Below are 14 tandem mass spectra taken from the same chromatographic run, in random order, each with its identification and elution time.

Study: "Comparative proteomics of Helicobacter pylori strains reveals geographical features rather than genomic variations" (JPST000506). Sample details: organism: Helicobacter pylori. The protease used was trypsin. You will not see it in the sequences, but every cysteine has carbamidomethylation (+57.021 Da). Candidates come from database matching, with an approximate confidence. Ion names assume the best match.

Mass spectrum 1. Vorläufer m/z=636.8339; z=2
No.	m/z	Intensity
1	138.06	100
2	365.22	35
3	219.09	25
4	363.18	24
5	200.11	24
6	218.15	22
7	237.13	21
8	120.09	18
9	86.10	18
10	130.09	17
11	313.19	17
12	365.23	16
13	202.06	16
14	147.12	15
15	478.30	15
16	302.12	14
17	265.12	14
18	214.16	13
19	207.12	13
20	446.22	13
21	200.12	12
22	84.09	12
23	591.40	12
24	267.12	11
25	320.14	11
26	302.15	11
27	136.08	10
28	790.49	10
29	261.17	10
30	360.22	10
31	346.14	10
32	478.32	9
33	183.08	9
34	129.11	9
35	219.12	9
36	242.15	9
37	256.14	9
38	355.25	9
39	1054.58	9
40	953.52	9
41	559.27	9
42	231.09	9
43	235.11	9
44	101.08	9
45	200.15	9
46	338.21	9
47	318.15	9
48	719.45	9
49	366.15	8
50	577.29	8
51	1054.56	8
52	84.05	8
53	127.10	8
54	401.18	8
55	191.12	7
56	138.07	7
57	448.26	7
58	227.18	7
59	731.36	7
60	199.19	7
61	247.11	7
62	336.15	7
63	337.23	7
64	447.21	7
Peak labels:
218.15	y_2 +AK
365.22	y_3 +F
478.30	y_4 +L
591.40	y_5 +L
719.45	y_6 +Q
360.22	y_6^2+
790.49	y_7 +A
953.52	y_8 +Y
1054.58	y_9 +T
219.09	b_2 +AM(+15.99)
320.14	b_3 +T
302.12	b_3-H2O
313.19	internal AQL
318.15	internal TYA-H2O
336.15	internal TYA
Proposed peptide: AM(+15.99)TYAQLLFAK (firm)
tR = 105.0 min

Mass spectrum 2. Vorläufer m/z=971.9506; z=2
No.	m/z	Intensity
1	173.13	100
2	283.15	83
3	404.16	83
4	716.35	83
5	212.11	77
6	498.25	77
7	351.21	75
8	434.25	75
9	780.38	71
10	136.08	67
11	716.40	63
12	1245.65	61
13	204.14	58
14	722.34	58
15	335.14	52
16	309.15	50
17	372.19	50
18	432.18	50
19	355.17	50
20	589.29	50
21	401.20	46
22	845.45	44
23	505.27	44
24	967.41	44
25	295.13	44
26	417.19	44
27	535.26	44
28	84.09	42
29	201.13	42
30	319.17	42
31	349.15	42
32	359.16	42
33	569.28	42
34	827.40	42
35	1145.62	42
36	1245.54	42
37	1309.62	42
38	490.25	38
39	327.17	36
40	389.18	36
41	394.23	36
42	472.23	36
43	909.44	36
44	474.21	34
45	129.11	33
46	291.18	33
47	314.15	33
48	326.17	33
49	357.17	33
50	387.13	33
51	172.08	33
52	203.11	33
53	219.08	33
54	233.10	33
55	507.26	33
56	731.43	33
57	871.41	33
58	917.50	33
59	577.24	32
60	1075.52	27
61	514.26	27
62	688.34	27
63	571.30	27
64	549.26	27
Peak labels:
351.21	y_3 +FGK
569.28	y_5 +AM(+15.99)
780.38	y_7 +PN
1309.62	y_12
201.13	b_2 +SL
372.19	b_4 +GN
535.26	b_5 +Y
434.25	y_4-CH4SO
1075.52	y_10-CH4SO
507.26	a_5
335.14	internal GNY
401.20	internal GITE
577.24	internal PNAM(+15.99)F
Proposed peptide: SLGNYVGITEEPNAM(+15.99)FGK (firm)
tR = 79.2 min

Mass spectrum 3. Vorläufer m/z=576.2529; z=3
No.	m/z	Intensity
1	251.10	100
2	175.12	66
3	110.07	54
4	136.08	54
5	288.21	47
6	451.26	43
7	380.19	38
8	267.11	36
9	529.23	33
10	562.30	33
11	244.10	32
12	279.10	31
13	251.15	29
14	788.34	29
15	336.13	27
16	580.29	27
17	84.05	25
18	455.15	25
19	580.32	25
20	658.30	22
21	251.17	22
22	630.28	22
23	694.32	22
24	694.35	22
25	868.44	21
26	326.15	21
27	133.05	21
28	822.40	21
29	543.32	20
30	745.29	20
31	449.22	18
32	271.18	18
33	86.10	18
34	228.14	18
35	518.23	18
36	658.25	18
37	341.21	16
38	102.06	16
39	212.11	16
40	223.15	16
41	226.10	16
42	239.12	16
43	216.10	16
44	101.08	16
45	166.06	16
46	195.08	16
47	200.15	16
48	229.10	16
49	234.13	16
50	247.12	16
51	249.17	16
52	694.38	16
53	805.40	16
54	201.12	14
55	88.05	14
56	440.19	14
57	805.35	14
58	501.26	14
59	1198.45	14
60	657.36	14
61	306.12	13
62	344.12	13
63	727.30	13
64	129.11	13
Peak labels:
175.12	y_1 +R
288.21	y_2 +L
451.26	y_3 +Y
580.32	y_4 +E
694.35	y_5 +N
822.40	y_6 +Q
279.10	b_2 +DY
529.23	b_4 +LH
658.30	b_5 +E
745.29	b_6 +S
271.18	y_2-NH3
562.30	y_4-H2O
805.40	y_6-NH3
727.30	b_6-H2O
251.10	a_2
630.28	a_5
380.19	internal LHE
Proposed peptide: DYLHESCQNEYLR (firm)
tR = 4.2 min

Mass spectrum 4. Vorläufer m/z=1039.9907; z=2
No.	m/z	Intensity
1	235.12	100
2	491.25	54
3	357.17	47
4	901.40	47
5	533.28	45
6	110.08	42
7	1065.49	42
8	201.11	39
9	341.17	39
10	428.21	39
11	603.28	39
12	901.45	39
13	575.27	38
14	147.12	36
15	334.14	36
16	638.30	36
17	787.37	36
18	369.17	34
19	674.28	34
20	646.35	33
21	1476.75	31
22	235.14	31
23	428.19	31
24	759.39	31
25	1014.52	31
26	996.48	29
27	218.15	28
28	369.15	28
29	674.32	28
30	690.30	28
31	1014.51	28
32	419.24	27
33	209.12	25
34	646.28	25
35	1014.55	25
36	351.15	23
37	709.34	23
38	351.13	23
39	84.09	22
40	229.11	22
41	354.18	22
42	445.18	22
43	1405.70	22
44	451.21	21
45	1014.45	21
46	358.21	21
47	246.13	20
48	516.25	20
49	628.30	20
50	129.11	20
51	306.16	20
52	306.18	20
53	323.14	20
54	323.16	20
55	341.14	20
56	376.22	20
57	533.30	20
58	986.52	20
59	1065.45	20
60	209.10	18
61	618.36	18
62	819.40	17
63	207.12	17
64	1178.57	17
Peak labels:
218.15	y_2 +AK
376.22	y_4 +AS
491.25	y_5 +D
638.30	y_6 +F
709.34	y_7 +A
1065.49	y_10 +PMQ
533.28	y_10^2+
1178.57	y_11 +L
1405.70	y_13 +LN
1476.75	y_14 +A
369.15	b_4
603.28	b_6 +PH
674.32	b_7 +A
787.37	b_8 +L
901.45	b_9 +N
1014.51	b_10 +L
358.21	y_4-H2O
819.40	y_8-H2O
351.15	b_4-H2O
996.48	b_10-H2O
575.27	a_6
759.39	a_8
986.52	a_10
306.16	internal PHA
334.14	internal AFD
419.24	internal PHAL
428.19	internal PMQA
Proposed peptide: GSSHPHALNLPMQAFDASAK (firm)
tR = 45.8 min

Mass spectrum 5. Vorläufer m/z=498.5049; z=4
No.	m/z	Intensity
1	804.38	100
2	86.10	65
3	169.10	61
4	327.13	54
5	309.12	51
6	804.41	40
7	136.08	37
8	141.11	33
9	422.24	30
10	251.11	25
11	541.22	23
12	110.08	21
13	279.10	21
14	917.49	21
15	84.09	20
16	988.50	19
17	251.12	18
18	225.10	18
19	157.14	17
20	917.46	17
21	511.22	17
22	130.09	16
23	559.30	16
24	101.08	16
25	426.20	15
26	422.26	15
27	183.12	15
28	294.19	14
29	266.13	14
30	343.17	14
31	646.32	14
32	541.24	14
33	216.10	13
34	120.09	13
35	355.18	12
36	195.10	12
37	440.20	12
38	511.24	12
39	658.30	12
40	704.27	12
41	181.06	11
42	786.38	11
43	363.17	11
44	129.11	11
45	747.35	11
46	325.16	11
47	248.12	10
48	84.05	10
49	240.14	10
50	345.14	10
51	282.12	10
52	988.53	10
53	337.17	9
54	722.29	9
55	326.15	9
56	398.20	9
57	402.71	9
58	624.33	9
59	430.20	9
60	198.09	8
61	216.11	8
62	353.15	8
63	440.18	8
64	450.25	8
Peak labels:
294.19	y_2 +FK
183.12	y_3^2+ +A
422.24	y_4 +G
559.30	y_5 +H
646.32	y_6 +S
216.11	y_6^3+
804.41	y_8 +GT
402.71	y_8^2+
917.49	y_9 +I
988.53	y_10 +A
345.14	b_3 +ESQ
722.29	b_6 +VDY
130.09	y_1-NH3
786.38	y_8-H2O
450.25	y_9-H2O^2+
327.13	b_3-H2O
426.20	b_4-H2O
541.22	b_5-H2O
704.27	b_6-H2O
240.14	internal APA
266.13	internal HGA
282.12	internal SHG
326.15	internal TSH
343.17	internal QVD
Proposed peptide: ESQVDYLAPAIGTSHGAFK (firm)
tR = 66.0 min

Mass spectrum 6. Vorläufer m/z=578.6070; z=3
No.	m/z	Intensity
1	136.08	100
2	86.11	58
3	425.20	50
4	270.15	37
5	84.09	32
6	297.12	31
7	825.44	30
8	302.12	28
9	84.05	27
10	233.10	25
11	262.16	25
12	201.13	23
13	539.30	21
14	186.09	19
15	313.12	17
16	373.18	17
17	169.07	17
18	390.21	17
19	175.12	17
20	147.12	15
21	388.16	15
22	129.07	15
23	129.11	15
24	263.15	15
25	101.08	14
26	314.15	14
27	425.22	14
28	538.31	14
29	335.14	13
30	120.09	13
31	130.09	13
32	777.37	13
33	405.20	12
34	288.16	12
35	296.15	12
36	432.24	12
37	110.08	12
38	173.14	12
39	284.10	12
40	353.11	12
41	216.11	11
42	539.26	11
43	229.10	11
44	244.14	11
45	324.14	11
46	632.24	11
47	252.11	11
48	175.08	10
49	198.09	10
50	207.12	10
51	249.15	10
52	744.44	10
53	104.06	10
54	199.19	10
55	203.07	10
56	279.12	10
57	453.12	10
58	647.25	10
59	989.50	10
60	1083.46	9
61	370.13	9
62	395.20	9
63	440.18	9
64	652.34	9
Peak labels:
147.12	y_1 +K
425.20	y_3 +YD
538.31	y_4 +L
825.44	y_7 +SSI
203.07	b_2 +DS
388.16	b_4 +QG
647.25	b_6 +QM
1083.46	b_10
129.11	y_1-H2O
130.09	y_1-NH3
244.14	y_2-H2O
313.12	b_3-H2O
370.13	b_4-H2O
175.08	a_2
Proposed peptide: DSQGQMVYSSILYDK (firm)
tR = 96.3 min

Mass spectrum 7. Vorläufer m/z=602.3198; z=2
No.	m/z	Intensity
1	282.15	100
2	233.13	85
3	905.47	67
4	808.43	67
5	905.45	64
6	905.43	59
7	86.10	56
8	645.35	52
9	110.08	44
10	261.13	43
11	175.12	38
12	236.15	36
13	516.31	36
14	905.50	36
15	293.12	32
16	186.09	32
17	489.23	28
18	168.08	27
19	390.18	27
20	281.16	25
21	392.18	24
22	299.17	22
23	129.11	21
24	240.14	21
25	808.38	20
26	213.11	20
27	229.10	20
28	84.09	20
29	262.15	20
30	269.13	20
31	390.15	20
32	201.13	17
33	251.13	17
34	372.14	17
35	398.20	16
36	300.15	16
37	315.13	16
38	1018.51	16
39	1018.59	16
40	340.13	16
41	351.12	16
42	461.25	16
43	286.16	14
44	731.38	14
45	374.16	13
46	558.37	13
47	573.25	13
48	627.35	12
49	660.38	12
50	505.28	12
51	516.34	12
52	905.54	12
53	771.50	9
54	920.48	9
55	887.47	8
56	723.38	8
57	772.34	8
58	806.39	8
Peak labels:
175.12	y_1 +R
516.31	y_4 +VIE
645.35	y_5 +E
808.43	y_6 +Y
905.47	y_7 +P
1018.59	y_8 +L
186.09	b_2 +QG
299.17	b_3 +L
627.35	y_5-H2O
887.47	y_7-H2O
281.16	b_3-H2O
282.15	b_3-NH3
392.18	internal YEV
489.23	internal PYEV
Proposed peptide: QGLPYEVIER (firm)
tR = 41.9 min

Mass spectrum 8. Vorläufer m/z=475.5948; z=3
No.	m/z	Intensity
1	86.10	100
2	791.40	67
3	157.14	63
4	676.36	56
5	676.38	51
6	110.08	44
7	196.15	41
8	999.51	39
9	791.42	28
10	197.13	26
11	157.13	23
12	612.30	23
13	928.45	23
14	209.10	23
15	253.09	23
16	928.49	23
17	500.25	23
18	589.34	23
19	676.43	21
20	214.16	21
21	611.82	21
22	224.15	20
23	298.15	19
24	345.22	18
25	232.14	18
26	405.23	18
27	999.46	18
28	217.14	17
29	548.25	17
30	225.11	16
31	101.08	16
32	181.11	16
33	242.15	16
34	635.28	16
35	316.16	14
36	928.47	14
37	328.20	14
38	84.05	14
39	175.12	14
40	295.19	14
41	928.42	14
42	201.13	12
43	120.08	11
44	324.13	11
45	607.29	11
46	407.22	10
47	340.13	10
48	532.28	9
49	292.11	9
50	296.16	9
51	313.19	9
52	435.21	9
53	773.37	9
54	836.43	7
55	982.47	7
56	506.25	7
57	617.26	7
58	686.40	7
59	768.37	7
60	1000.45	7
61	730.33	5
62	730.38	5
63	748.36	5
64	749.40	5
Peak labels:
175.12	y_1 +R
232.14	y_2 +G
345.22	y_3 +L
589.34	y_5 +IM
676.38	y_6 +S
791.40	y_7 +D
928.47	y_8 +H
999.51	y_9 +A
500.25	y_9^2+
313.19	b_3 +AIQ
749.40	b_7
836.43	b_8 +S
328.20	y_3-NH3
982.47	y_9-NH3
611.82	y_11-H2O^2+
296.16	b_3-NH3
532.28	b_10-NH3^2+
157.13	a_2
316.16	internal DSI
324.13	internal AHD
340.13	internal HDS
Proposed peptide: AIQLAHDSIMLGR (firm)
tR = 40.7 min

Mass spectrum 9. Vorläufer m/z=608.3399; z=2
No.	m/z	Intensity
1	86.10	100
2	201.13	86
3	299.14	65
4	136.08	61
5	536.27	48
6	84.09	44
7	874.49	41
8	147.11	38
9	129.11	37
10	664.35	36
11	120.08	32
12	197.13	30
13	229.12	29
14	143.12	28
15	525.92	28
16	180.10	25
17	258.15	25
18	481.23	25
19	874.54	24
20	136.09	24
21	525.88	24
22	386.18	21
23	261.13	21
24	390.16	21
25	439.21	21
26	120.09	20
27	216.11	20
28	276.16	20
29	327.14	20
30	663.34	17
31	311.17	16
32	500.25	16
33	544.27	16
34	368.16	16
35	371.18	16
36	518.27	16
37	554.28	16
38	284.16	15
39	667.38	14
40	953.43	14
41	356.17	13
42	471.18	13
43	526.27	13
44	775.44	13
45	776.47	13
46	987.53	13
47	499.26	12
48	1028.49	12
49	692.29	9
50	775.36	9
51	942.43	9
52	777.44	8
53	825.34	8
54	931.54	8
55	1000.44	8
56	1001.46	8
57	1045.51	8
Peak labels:
147.11	y_1 +K
276.16	y_2 +E
439.21	y_3 +Y
536.27	y_4 +P
664.35	y_5 +K
777.44	y_6 +L
874.49	y_7 +P
229.12	b_2 +DI
258.15	y_2-H2O
518.27	y_4-H2O
201.13	a_2
390.16	internal PYE
Proposed peptide: DILPLKPYEK (firm)
tR = 30.0 min

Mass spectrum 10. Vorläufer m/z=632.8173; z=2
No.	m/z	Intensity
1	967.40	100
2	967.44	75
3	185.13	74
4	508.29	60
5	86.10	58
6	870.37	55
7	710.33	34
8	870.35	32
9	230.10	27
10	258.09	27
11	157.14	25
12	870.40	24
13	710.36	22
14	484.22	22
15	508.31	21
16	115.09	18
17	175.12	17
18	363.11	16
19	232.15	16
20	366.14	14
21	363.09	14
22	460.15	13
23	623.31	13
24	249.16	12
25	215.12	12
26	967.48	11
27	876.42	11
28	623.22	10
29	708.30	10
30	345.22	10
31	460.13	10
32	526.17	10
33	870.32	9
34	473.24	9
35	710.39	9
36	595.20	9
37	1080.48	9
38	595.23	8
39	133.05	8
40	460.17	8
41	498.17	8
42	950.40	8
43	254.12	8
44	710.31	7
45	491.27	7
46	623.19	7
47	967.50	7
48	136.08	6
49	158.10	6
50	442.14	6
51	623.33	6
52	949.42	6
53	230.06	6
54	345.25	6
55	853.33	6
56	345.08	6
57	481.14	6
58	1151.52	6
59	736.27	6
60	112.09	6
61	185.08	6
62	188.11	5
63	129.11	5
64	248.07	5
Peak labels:
175.12	y_1 +R
232.15	y_2 +G
345.22	y_3 +I
508.29	y_4 +Y
623.31	y_5 +D
710.36	y_6 +S
870.37	y_7 +C
967.44	y_8 +P
484.22	y_8^2+
1080.48	y_9 +L
1151.52	y_10 +A
185.13	b_2 +IA
491.27	y_4-NH3
853.33	y_7-NH3
949.42	y_8-H2O
950.40	y_8-NH3
157.14	a_2
230.06	internal CS-H2O
230.10	internal PC-CO
248.07	internal CS
258.09	internal PC
345.08	internal CSD-H2O
363.09	internal CSD
366.14	internal SDY
460.15	internal PCSD
526.17	internal CSDY
623.22	internal PCSDY
136.08	imm. Y
Proposed peptide: IALPCSDYIGR (firm)
tR = 43.2 min

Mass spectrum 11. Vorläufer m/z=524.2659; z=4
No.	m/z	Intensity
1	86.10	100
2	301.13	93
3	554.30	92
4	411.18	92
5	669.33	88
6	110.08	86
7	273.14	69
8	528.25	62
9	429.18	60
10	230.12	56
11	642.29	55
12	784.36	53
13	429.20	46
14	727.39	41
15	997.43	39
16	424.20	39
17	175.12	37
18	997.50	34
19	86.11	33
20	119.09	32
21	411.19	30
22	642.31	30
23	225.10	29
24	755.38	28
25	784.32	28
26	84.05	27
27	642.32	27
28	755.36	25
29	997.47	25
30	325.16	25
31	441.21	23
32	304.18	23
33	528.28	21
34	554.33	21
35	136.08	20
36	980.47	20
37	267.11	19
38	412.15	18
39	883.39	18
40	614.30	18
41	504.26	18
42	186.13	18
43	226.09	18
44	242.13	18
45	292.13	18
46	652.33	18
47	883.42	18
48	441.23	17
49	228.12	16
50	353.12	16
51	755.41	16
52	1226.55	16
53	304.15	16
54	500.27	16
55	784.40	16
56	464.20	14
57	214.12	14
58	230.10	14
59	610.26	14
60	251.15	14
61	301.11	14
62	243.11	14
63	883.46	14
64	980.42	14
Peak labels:
175.12	y_1 +R
441.23	y_3 +HE
554.30	y_4 +L
669.33	y_5 +D
784.36	y_6 +D
883.42	y_7 +V
997.47	y_8 +N
1226.55	y_10 +TQ
301.13	b_2 +HY
429.18	b_3 +Q
528.25	b_4 +V
642.31	b_5 +N
755.38	b_6 +I
424.20	y_3-NH3
652.33	y_5-NH3
980.42	y_8-NH3
411.18	b_3-H2O
412.15	b_3-NH3
273.14	a_2
500.27	a_4
614.30	a_5
727.39	a_6
214.12	internal VN
243.11	internal QN
251.15	internal LH
267.11	internal HE
292.13	internal YQ
Proposed peptide: HYQVNIITQNVDDLHER (firm)
tR = 39.7 min

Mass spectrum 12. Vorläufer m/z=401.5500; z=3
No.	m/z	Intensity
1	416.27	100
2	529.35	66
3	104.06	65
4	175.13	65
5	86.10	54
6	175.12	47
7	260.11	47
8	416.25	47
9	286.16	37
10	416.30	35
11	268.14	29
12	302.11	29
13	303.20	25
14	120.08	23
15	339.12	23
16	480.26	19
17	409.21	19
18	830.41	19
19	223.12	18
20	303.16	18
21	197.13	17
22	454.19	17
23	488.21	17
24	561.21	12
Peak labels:
175.12	y_1 +R
416.27	y_3 +LQ
529.35	y_4 +L
830.41	y_7 +DDA
260.11	b_2 +MQ
488.21	b_4 +ID
Proposed peptide: MQIDDALLQR (firm)
tR = 59.1 min

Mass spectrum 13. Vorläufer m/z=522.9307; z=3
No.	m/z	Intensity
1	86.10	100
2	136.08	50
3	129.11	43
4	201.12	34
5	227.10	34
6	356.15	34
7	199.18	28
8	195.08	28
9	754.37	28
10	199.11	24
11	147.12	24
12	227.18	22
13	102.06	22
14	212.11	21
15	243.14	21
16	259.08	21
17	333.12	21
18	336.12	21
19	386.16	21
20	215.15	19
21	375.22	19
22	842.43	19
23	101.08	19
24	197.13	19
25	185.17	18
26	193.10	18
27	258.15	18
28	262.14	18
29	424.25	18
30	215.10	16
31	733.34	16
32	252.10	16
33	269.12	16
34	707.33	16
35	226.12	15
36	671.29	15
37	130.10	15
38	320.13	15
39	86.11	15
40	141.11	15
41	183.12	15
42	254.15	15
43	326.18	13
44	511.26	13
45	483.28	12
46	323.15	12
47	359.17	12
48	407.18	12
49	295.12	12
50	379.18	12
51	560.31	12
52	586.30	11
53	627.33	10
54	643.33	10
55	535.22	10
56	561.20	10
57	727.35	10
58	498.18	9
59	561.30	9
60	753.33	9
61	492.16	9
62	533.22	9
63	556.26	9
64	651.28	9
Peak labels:
147.12	y_1 +K
262.14	y_2 +D
375.22	y_3 +I
560.31	y_5 +GQ
707.33	y_6 +M(+15.99)
727.35	y_13^2+
227.18	b_2 +IL
243.14	y_4-H2O^2+
643.33	b_6-H2O
842.43	b_8-H2O
199.18	a_2
561.30	y_5 13C
Proposed peptide: ILVDGYAQM(+15.99)GQIDK (firm)
tR = 3.2 min

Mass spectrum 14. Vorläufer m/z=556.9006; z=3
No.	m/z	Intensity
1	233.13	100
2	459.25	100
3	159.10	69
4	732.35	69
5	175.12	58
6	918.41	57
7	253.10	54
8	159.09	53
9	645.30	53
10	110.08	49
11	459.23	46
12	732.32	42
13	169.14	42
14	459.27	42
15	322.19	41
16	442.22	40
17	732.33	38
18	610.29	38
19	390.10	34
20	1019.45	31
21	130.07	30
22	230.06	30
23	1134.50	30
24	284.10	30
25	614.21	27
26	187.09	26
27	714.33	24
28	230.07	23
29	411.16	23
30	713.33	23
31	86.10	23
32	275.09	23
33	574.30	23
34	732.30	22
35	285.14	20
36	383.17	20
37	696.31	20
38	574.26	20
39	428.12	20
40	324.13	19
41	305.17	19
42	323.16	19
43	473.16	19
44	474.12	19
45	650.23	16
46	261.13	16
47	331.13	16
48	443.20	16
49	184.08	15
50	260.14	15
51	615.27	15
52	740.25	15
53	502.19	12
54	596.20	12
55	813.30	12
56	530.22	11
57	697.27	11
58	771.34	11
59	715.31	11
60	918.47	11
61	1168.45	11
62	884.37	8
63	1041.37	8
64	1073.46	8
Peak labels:
175.12	y_1 +R
322.19	y_2 +F
459.25	y_3 +H
574.26	y_4 +D
645.30	y_5 +A
323.16	y_5^2+
732.33	y_6 +S
918.41	y_7 +W
1019.45	y_8 +T
1134.50	y_9 +D
261.13	b_2 +M(+15.99)I
650.23	b_5 +CND
305.17	y_2-NH3
442.22	y_3-NH3
714.33	y_6-H2O
715.31	y_6-NH3
233.13	a_2
324.13	internal ADH
331.13	internal NDT
390.10	internal CND
411.16	internal SADH
159.09	imm. W
Proposed peptide: M(+15.99)ICNDTWSADHFR (firm)
tR = 1.2 min